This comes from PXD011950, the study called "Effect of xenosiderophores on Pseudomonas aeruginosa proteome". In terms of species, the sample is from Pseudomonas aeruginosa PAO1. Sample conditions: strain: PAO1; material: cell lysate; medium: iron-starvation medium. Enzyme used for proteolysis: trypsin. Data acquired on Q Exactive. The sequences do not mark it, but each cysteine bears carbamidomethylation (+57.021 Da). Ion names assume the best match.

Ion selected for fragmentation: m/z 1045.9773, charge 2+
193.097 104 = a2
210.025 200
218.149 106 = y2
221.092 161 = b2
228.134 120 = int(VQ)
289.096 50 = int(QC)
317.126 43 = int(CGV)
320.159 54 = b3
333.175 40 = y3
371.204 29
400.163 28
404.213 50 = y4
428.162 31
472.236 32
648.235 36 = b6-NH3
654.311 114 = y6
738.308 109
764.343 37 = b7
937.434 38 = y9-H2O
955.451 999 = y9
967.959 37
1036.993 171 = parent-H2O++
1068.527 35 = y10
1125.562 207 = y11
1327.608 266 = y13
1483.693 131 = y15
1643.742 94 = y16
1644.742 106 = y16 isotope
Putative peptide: GYVQCGVSDGLPGFSYADAK (very high)
PTMs: only the fixed ones
Elemental formula: C92H135N23O31S
Calculated monoisotopic mass: 2089.9415 Da
Taxon: Pseudomonas aeruginosa
Observed mass: 2089.940 Da
Order taken from the database: G1-Y2, G6-V7, S8-D9, P12-F14, S15-Y16, A19-K20